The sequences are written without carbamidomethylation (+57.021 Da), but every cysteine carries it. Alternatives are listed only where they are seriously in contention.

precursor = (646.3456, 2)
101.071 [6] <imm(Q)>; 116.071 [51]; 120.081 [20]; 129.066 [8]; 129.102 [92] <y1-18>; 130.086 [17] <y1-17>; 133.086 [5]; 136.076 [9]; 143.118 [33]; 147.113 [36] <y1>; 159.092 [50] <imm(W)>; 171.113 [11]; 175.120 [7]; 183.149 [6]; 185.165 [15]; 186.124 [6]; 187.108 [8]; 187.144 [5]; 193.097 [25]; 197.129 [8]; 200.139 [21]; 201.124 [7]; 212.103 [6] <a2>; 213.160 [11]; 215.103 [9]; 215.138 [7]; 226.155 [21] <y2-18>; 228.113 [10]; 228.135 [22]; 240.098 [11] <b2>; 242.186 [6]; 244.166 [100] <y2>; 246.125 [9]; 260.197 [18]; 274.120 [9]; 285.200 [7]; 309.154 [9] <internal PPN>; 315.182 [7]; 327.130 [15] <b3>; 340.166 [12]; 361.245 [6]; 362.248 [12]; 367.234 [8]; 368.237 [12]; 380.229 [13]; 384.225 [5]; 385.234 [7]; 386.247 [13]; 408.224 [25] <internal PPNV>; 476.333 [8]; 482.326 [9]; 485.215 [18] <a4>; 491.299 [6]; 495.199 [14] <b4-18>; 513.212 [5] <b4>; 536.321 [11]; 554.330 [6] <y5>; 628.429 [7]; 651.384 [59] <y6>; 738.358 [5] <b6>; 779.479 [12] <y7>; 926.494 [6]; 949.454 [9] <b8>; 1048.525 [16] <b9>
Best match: [-17.0265]-QQSWKPPNVPK (0.99)
Modifications: cyclisation to pyroglutamate on the N-terminus; Monoisotopic mass: 1290.6721 Da; Precursor error: +3.5 ppm; Matched intensity: 52%; Bonds covered: 8 of 10; Measured neutral mass: 1290.677 Da

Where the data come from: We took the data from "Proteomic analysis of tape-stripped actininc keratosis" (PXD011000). The sample originates from Homo sapiens. Sample details: material: skin stratum corneum (tape strip); clinical group: actinic keratosis lesion. The enzyme used for digestion was trypsin. Instrument: Q Exactive, HCD.